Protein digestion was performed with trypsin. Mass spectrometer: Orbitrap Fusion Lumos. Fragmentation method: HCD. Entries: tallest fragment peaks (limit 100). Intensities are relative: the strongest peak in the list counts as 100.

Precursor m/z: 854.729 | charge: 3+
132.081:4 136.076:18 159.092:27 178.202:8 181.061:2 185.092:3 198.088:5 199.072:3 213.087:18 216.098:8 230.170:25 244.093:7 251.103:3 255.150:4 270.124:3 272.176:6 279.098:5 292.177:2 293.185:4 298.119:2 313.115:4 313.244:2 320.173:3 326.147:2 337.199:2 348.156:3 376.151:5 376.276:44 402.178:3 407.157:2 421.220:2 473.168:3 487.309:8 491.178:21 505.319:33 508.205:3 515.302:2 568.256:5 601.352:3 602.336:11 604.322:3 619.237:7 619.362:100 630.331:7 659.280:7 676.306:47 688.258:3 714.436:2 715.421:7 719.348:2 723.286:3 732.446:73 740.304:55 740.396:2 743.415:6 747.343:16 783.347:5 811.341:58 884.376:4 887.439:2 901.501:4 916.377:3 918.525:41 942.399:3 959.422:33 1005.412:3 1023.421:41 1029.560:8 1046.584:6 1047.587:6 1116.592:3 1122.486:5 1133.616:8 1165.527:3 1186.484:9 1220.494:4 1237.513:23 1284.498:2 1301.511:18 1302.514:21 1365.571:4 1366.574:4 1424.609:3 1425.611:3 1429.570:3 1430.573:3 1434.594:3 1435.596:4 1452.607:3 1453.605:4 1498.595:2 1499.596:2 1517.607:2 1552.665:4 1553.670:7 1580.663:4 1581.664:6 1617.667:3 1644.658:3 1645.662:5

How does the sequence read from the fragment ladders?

The precursor appears at m/z 854.729 with charge 3+; its neutral mass is 2561.165 Da.

The y series goes from the C-terminus, and its starting value is water plus a proton (19.018):
y1 376.276: +357.258 = K(+229.16)
y2 505.319: +129.043 = E
y3 619.362: +114.043 = N
y4 732.446: +113.084 = L/I
y5 918.525: +186.079 = W
y6 1046.584: +128.059 = Q
y7 1133.616: +87.032 = S
From the final y ion to the whole peptide (MH+): 1428.56 = a stretch that the mass alone does not identify

b fragments, read from the N-terminus, starting with one proton (1.007):
b2 320.173: +319.166 = possibly R + Y (order not shown)
b3 421.220: +101.047 = T
b4 568.256: +147.036 = M(+15.99)
b6 740.304: +172.048 = possibly D + G (order not shown)
b7 811.341: +71.037 = A
b9 1023.421: +212.080 = possibly D + P (order not shown)
b10 1186.484: +163.063 = Y
b11 1301.511: +115.027 = D
b12 1429.570: +128.059 = Q
b14 1644.658: +215.088 = possibly N + T, or Q + S (order not shown)

Result: <gap 319.166>TM(+15.99)<gap 172.048>A<gap 212.080>YDQSQWLNEK(+229.16), incomplete where a mass is shown. Each L may be isoleucine.

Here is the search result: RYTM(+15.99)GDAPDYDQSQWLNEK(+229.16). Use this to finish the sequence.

- RY: calculated 319.164, observed 319.166
- GD: calculated 172.048, observed 172.048
- PD: calculated 212.080, observed 212.080
Total: 2561.170 Da calculated, 2561.165 Da from the precursor.

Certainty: near certain, 99%
Peak identities:
376.276	y(1)
505.319	y(2)
619.362	y(3)
732.446	y(4)
918.525	y(5)
1046.584	y(6)
1133.616	y(7)
320.173	b(2)
421.220	b(3)
568.256	b(4)
740.304	b(6)
811.341	b(7)
1023.421	b(9)
1186.484	b(10)
1301.511	b(11)
1429.570	b(12)
1644.658	b(14)
487.309	y(2)-H2O
601.352	y(3)-H2O
602.336	y(3)-NH3
714.436	y(4)-H2O
715.421	y(4)-NH3
901.501	y(5)-NH3
1029.560	y(6)-NH3
1116.592	y(7)-NH3
676.306	b(6)-CH4SO
747.343	b(7)-CH4SO
959.422	b(9)-CH4SO
1005.412	b(9)-H2O
1122.486	b(10)-CH4SO
1237.513	b(11)-CH4SO
1365.571	b(12)-CH4SO
1452.607	b(13)-CH4SO
1498.595	b(13)-H2O
1580.663	b(14)-CH4SO
292.177	a(2)
783.347	a(7)
185.092	int(PD-CO)
198.088	int(QS-H2O)
213.087	int(PD)
216.098	int(QS)
244.093	int(DQ)
251.103	int(DY-CO)
279.098	int(DY)
376.151	int(PDY)
402.178	int(SQW)
407.157	int(YDQ)
491.178	int(PDYD)
619.237	int(PDYDQ)
136.076	Y immonium
159.092	W immonium
230.170	cleaved tag
1047.587	y(6) 13C
1302.514	b(11) 13C
1366.574	b(12)-CH4SO 13C
1430.573	b(12) 13C
1453.605	b(13)-CH4SO 13C
1499.596	b(13)-H2O 13C
1581.664	b(14)-CH4SO 13C
1645.662	b(14) 13C